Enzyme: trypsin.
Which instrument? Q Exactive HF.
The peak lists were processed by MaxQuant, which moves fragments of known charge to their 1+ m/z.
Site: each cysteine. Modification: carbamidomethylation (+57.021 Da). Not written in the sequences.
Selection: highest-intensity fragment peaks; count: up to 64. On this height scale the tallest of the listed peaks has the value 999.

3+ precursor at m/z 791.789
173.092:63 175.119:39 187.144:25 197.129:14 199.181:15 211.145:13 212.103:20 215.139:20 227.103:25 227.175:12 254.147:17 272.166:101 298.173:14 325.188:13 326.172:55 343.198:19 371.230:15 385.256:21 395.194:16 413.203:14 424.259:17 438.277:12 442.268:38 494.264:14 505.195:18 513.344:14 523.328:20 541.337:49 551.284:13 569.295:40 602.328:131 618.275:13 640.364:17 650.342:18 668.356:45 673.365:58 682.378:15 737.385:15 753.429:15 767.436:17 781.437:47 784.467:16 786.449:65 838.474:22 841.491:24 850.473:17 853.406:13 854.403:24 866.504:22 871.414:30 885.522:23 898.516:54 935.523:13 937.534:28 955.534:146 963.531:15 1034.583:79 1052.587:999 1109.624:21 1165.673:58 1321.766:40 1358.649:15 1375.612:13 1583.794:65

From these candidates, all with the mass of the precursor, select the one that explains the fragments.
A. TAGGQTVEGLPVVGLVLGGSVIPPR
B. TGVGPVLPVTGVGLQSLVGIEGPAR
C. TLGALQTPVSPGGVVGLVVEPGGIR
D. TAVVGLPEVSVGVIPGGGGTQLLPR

The answer is D. A count of matched b and y ions gives 2 for A, 1 for B, 3 for C and 14 for D.

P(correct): 99%
Annotated peaks: 173.092 [b2], 175.119 [y1], 199.181 [internal LL-28], 211.145 [internal LP], 212.103 [internal PGG], 227.103 [internal PE], 227.175 [internal LL], 254.147 [b3-18], 325.188 [internal IPGG], 326.172 [internal PEV], 343.198 [internal TQL], 371.230 [b4], 385.256 [y3], 413.203 [internal PEVS], 513.344 [a6], 523.328 [b6-18], 541.337 [b6], 569.295 [internal PEVSVG], 767.436 [b8], 784.467 [y7], 841.491 [y8], 866.504 [b9], 898.516 [y9], 935.523 [b10-18], 937.534 [y10-18], 955.534 [y10], 1034.583 [b11-18], 1109.624 [b12], 1165.673 [y12], 1321.766 [b14]